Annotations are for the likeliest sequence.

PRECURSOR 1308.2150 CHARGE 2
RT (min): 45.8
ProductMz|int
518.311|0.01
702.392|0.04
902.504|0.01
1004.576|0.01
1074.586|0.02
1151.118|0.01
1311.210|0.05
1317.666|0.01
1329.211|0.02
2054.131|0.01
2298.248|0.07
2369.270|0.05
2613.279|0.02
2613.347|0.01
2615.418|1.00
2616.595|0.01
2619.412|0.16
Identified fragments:
mz,ion
702.392,y8
902.504,y10
1074.586,y12
2054.131,y22
2298.248,y24
2369.270,y25
2615.418,precursor
Best hit: FVAPFPAEVLSAQALATSIGGAGATLR
How sure: 0.60

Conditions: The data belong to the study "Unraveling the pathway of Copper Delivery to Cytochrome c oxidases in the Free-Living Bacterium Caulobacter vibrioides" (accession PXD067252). Sample origin: Caulobacter vibrioides NA1000. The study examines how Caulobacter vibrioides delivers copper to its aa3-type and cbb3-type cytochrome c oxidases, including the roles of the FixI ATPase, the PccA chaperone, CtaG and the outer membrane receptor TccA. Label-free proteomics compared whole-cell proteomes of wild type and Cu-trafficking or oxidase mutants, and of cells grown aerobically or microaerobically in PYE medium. Conditions of this sample: strain: NA1000; material: whole cells. For digestion, trypsin was used. Data acquired on timsTOF Pro.